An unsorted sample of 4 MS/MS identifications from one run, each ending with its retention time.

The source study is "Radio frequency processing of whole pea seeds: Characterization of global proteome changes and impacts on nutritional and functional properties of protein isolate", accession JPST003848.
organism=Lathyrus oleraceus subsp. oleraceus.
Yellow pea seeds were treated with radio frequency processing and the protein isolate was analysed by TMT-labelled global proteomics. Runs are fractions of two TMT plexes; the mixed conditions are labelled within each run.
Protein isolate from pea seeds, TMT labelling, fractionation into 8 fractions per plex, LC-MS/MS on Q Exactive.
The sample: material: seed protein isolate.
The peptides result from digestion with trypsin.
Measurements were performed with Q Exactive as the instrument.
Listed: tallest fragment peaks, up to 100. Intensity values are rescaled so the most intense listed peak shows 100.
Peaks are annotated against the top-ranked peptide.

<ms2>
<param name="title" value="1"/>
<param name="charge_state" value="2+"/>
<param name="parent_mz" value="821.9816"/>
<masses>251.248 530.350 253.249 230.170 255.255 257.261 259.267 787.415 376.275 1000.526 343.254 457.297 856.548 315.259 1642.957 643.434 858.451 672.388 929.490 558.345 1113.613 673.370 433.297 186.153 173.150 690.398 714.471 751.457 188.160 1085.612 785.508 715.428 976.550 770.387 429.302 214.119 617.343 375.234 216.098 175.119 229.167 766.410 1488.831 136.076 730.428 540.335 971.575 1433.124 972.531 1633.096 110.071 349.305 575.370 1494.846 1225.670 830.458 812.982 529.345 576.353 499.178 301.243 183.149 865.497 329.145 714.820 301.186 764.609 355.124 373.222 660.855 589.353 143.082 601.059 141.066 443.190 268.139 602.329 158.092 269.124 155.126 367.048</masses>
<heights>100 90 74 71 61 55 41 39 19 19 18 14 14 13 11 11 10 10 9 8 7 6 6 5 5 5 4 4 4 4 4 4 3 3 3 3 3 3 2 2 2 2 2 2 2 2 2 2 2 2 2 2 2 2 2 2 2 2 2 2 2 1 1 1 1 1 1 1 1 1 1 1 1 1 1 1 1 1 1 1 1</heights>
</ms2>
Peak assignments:
376.275 y1 +K(tmt)
433.297 y2 +G
530.350 y3 +P
643.434 y4 +L
714.471 y5 +A
785.508 y6 +A
856.548 y7 +A
971.575 y8 +N(deam)
1085.612 y9 +N
343.254 b1 +(tmt)-L
457.297 b2 +N
558.345 b3 +T
672.388 b4 +N
787.415 b5 +N(deam)
858.451 b6 +A
929.490 b7 +A
1000.526 b8 +A
1113.613 b9 +L
540.335 b3-H2O
770.387 b5-NH3
315.259 a1
429.302 a2
830.458 a6
972.531 a8
812.982 precursor-H2O++
1642.957 precursor
214.119 int. AAA
329.145 int. N(deam)AAA
230.170 whole tag
Peptide call: (tmt)-LNTNN(deam)AAALPGK(tmt) - confident
Elution time: 49.9 minutes

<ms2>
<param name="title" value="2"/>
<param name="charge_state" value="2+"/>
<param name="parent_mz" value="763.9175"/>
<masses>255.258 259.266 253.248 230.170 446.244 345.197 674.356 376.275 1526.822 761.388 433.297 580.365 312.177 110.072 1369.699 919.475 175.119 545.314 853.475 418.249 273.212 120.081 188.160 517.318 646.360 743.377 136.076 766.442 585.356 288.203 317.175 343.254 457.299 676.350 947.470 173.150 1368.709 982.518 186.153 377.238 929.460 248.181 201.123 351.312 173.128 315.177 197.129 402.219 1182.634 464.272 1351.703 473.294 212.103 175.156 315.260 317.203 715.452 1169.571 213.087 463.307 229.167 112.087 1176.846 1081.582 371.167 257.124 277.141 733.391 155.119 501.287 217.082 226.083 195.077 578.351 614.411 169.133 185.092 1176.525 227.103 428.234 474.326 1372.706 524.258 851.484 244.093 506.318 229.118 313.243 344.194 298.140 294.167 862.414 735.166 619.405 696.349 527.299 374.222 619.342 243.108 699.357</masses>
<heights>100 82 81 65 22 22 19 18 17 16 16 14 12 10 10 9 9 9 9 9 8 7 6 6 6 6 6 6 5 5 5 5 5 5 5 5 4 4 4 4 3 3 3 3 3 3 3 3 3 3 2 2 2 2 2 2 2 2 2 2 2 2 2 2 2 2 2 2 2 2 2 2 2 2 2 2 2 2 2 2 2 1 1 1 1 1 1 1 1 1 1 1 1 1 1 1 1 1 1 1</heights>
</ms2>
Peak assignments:
376.275 y1 +K(tmt)
433.297 y2 +G
580.365 y3 +F
766.442 y4 +W
853.475 y5 +S
982.518 y6 +E
1081.582 y7 +V
1182.634 y8 +T
345.197 b1 +(tmt)-D
446.244 b2 +T
545.314 b3 +V
674.356 b4 +E
761.388 b5 +S
947.470 b6 +W
428.234 b2-H2O
527.299 b3-H2O
743.377 b5-H2O
929.460 b6-H2O
317.203 a1
418.249 a2
517.318 a3
646.360 a4
733.391 a5
919.475 a6
1526.822 precursor
120.081 imm(F)
230.170 whole tag
Peptide call: (tmt)-DTVESWFGK(tmt) - confident
Elution time: 62.7 minutes

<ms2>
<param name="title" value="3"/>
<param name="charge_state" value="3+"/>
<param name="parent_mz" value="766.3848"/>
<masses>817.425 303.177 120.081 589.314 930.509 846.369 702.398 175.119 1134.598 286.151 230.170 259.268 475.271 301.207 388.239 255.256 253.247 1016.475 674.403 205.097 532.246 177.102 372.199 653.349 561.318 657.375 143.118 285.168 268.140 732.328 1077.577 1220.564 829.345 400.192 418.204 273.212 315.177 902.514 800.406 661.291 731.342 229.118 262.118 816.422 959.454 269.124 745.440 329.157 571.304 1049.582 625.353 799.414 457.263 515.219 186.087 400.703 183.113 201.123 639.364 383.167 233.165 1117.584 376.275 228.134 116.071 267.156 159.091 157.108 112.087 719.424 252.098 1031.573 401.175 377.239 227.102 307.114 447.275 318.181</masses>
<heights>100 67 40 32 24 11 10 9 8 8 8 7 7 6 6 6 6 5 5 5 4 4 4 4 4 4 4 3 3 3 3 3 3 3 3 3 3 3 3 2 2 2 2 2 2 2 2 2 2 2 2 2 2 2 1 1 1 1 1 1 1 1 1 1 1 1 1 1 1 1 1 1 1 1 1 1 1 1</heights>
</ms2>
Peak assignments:
175.119 y1 +R
303.177 y2 +Q
418.204 y3 +N(deam)
532.246 y4 +N
661.291 y5 +E
732.328 y6 +A
846.369 y7 +N
959.454 y8 +I
1016.475 y9 +G
1220.564 y11 +GF
301.207 b1 +(tmt)-A
388.239 b2 +S
475.271 b3 +S
589.314 b4 +N
702.398 b5 +L
817.425 b6 +D
930.509 b7 +L
1077.577 b8 +F
1134.598 b9 +G
157.108 y1-H2O
285.168 y2-H2O
286.151 y2-NH3
400.192 y3-H2O
401.175 y3-NH3
515.219 y4-NH3
829.345 y7-NH3
457.263 b3-H2O
571.304 b4-H2O
799.414 b6-H2O
800.406 b6-NH3
273.212 a1
447.275 a3
561.318 a4
674.403 a5
902.514 a7
1049.582 a8
177.102 int. FG-CO
186.087 int. NA
201.123 int. LD-CO
205.097 int. FG
228.134 int. NL
229.118 int. LD
262.118 int. GFG
318.181 int. LFG
112.087 imm(R-NH3)
120.081 imm(F)
230.170 whole tag
Peptide call: (tmt)-ASSNLDLFGFGINAENN(deam)QR - confident
Elution time: 75.4 minutes

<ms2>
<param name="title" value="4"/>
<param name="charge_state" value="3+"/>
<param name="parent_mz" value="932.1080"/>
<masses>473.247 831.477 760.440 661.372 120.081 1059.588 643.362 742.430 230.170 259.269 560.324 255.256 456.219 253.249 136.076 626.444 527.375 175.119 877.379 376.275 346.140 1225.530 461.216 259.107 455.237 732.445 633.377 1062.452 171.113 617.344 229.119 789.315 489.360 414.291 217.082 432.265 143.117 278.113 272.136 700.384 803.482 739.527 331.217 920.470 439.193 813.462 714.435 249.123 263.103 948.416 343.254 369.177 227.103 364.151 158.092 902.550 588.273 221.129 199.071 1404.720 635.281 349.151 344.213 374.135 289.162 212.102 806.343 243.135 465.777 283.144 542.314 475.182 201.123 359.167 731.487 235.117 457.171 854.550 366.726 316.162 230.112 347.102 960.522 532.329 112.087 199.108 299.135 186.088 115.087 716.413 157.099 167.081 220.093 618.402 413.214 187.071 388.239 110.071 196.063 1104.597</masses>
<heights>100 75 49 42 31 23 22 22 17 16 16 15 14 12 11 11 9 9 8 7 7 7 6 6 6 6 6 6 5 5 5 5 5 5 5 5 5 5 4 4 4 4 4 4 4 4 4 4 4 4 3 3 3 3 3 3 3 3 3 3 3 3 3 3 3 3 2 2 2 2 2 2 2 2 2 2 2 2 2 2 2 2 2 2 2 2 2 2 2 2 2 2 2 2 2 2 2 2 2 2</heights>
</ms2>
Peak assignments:
175.119 y1 +R
289.162 y2 +N
473.247 y4 +PS
588.273 y5 +D
806.343 y6 +W(diox)
877.379 y7 +A
439.193 y7++
948.416 y8 +A
1062.452 y9 +N
1225.530 y10 +Y
331.217 b1 +(tmt)-T
432.265 b2 +T
560.324 b3 +Q
661.372 b4 +T
760.440 b5 +V
831.477 b6 +A
1059.588 b8 +VE
158.092 y1-NH3
272.136 y2-NH3
359.167 y3-NH3
455.237 y4-H2O
456.219 y4-NH3
789.315 y6-NH3
542.314 b3-H2O
643.362 b4-H2O
742.430 b5-H2O
813.462 b6-H2O
1404.720 b11-H2O
532.329 a3
633.377 a4
732.445 a5
803.482 a6
143.117 int. VA-CO
171.113 int. VA
186.088 int. NA
199.071 int. DT-H2O
201.123 int. TV
212.102 int. TQ-H2O
217.082 int. DT
221.129 int. TF-CO
229.119 int. VE
230.112 int. TQ
249.123 int. TF
263.103 int. FD
278.113 int. YN
299.135 int. PSN
346.140 int. FDT-H2O
349.151 int. YNA
364.151 int. FDT
112.087 imm(R-NH3)
120.081 imm(F)
136.076 imm(Y)
230.170 whole tag
Peptide call: (tmt)-TTQTVAVEFDTFYNAAW(diox)DPSNR - fairly confident
Elution time: 77.2 minutes